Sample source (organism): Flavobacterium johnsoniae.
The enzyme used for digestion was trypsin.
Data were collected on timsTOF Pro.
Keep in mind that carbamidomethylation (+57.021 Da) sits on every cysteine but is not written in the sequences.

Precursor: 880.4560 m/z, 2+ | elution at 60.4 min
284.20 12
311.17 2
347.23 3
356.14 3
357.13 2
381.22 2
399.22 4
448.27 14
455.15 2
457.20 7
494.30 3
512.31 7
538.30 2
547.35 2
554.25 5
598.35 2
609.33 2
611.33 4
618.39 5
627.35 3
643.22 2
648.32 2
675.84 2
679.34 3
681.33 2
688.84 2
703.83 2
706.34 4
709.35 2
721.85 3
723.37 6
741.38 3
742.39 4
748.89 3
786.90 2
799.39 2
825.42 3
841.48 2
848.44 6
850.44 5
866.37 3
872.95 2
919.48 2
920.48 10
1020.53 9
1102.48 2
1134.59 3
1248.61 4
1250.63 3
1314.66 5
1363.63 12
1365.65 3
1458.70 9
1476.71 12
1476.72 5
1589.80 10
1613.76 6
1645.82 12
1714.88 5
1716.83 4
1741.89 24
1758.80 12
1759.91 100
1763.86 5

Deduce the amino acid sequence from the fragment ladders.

Precursor m/z 880.4560 at 2+ works out to 1758.897 Da neutral mass.

y series, read from the C-terminus, starting from water plus a proton (19.018):
y(n) 347.23: +328.21 = an unassigned stretch
y(n) 448.27: +101.04 = T
y(n) 547.35: +99.08 = V
y(n) 618.39: +71.04 = A
y(n) 848.44: +230.05 = perhaps D + D
y(n) 919.48: +71.04 = A
y(n) 1020.53: +101.05 = T
y(n) 1248.61: +228.08 = a gap that may be M + P, or N + N (this step gives no order)
y(n) 1363.63: +115.02 = D
y(n) 1476.72: +113.09 = L/I
y(n) 1589.80: +113.08 = L/I
Mass difference, last y ion to MH+: 170.10 = a gap that may be A + V, or G + L/I (this step gives no order)

b ladder, starting at 1.007 for a proton, read from the N-terminus:
b(n) 284.20: +283.19 = an unassigned stretch
b(n) 512.31: +228.11 = a gap that may be D + L/I, or E + V, or M + P (this step gives no order)

That gives [gap 170.10]LLD[gap 228.08]TA[gap 230.05]AVT[gap 328.21]; these steps do not settle the rest. Mass does not tell L from I, so L stands for either.

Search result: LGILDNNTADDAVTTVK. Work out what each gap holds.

- LG: calculated 170.106, observed 170.10
- NN: calculated 228.086, observed 228.08
- DD: calculated 230.054, observed 230.05
- TVK: calculated 328.211, observed 328.21
The whole peptide comes to 1758.900 Da, against 1758.897 measured.

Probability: 0.99
Fragment annotation:
- y3, 347.23
- y4, 448.27
- y5, 547.35
- y6, 618.39
- y8, 848.44
- y9, 919.48
- y10, 1020.53
- y12, 1248.61
- y13, 1363.63
- y14, 1476.72
- y15, 1589.80
- b3, 284.20
- b5, 512.31
- y14-H2O, 1458.70
- y15-NH3(2+), 786.90
- b5-H2O, 494.30
- b6-NH3, 609.33
- b7-NH3, 723.37
- parent, 1759.91